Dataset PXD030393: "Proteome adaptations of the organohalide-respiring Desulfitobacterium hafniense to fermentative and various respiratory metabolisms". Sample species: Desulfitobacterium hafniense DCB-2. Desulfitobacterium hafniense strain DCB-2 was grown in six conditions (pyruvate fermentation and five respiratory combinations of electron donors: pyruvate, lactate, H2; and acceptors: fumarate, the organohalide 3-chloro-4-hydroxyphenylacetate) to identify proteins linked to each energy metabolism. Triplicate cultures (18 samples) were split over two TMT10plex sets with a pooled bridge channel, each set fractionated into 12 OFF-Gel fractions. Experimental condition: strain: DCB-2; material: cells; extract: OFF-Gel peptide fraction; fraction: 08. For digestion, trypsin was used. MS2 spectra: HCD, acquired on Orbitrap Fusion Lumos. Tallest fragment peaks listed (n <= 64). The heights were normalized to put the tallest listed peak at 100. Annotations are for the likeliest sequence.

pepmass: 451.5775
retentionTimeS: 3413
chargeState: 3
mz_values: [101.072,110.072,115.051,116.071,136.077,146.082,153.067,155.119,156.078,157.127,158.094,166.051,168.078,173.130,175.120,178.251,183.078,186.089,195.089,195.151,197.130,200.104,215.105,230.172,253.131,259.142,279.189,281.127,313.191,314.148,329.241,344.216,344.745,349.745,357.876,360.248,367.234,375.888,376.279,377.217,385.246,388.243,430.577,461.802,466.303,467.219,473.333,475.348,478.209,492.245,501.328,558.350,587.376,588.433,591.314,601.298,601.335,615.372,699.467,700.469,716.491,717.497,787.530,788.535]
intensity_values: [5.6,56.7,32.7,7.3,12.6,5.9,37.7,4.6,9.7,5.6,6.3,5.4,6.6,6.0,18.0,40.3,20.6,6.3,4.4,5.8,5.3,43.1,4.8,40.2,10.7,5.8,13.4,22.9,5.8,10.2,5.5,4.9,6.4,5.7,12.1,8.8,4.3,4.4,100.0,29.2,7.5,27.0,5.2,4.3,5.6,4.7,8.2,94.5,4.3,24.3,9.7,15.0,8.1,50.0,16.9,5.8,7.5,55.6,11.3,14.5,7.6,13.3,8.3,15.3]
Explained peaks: 175.120 [y1], 377.217 [y3], 492.245 [y4], 591.314 [y5], 388.243 [b2], 501.328 [b3], 558.350 [b4], 615.372 [b5], 158.094 [y1-NH3], 259.142 [y2-NH3], 360.248 [a2], 473.333 [a3], 587.376 [a5], 230.172 [intact tag]
Likeliest peptide: [TMT6plex]-GTIGGM[Oxidation]VDTTR (prob. 0.99)
Modifications: a TMT 6/10/11-plex tag on the N-terminus and oxidation on M6
Elemental formula: C52[13C]4H98N15[15N]O20S
Calculated mass: 1351.6969 Da
Backbone bonds with an ion: 8 of 10
Protein: FAD-dependent pyridine nucleotide-disulphide oxidoreductase (Dhaf_0851, B8FX28)
Observed mass: 1351.711 Da